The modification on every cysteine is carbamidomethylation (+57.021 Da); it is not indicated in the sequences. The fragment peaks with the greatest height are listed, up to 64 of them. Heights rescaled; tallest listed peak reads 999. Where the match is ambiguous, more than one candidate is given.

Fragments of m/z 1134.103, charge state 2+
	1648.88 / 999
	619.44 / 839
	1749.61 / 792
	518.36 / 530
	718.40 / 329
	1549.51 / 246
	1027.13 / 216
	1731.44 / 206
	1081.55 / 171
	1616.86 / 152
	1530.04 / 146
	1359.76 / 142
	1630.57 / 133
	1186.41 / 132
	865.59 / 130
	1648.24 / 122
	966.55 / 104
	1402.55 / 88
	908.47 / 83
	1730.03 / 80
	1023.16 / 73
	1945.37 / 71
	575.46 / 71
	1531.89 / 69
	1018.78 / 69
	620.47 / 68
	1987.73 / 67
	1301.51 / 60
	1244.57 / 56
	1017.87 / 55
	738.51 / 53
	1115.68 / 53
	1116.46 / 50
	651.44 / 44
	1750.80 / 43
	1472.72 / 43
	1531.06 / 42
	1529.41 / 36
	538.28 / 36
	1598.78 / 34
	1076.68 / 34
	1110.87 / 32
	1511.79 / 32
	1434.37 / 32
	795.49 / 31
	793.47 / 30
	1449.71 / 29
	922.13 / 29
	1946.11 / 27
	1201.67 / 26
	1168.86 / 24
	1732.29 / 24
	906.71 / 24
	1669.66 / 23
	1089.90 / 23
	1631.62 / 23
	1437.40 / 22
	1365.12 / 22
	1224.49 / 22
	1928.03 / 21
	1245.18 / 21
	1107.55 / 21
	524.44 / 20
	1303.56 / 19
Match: DVPIILSGLDYDTFVTPVFR, confident
Modifications: none | Chemical formula: C107H163N23O31 | Monoisotopic mass: 2266.1885 Da | Matched intensity: 80% | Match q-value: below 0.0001
Peak identities: {"y4": 518.36, "y5": 619.44, "y6": 718.40, "y7": 865.59, "y8": 966.55, "y9": 1081.55, "y10": 1244.57, "y11": 1359.76, "y12": 1472.72, "y13": 1530.04, "y14": 1616.86, "y15": 1730.03, "y16++": 922.13, "y18++": 1027.13, "y19++": 1076.68, "b5": 538.28, "b6": 651.44, "b7": 738.51, "b8": 795.49, "b9": 908.47, "b11": 1186.41, "b12": 1301.51, "b13": 1402.55, "b14": 1549.51, "b15": 1648.88, "b16": 1749.61, "b18": 1946.11, "y13-H2O": 1511.79, "y14-H2O": 1598.78, "b14-H2O": 1531.89, "b18-H2O": 1928.03, "y5 13C": 620.47, "y13 13C": 1531.06, "b16 13C": 1750.80}

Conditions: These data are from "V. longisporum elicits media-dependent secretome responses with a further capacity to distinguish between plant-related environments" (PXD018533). Organism of origin: Verticillium longisporum. The sample: strain: Vl43; material: culture supernatant (exoproteome); medium: simulated xylem medium; time: 4 days in test medium after 4 days pre-culture. Digestion: trypsin. Spectra were acquired by CID fragmentation; the instrument was LTQ Orbitrap Velos. The fragment scans are low resolution (about ±0.5 m/z).